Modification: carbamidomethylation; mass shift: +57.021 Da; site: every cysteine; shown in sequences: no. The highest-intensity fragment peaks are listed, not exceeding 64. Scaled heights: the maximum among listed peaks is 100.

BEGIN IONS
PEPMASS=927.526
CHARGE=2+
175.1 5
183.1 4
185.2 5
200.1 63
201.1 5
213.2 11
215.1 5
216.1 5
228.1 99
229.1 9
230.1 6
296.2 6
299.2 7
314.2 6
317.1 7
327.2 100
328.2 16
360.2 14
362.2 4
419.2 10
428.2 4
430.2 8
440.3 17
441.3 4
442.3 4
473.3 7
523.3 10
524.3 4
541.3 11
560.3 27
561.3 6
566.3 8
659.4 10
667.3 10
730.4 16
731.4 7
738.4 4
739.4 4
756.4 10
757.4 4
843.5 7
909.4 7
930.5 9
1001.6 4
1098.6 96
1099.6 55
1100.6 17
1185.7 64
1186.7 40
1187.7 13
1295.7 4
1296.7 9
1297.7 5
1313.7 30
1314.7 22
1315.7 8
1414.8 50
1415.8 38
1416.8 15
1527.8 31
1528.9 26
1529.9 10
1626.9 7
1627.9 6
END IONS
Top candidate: no peptide assigned
Neutral mass: 1853.037 Da

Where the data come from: organism=Homo sapiens. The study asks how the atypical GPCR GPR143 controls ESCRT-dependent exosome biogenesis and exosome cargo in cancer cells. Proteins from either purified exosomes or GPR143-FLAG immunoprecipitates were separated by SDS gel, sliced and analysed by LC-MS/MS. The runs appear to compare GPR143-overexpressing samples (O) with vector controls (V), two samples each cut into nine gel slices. Note that the instrument was Q Exactive. Fragment m/z values are accurate only to about 0.5.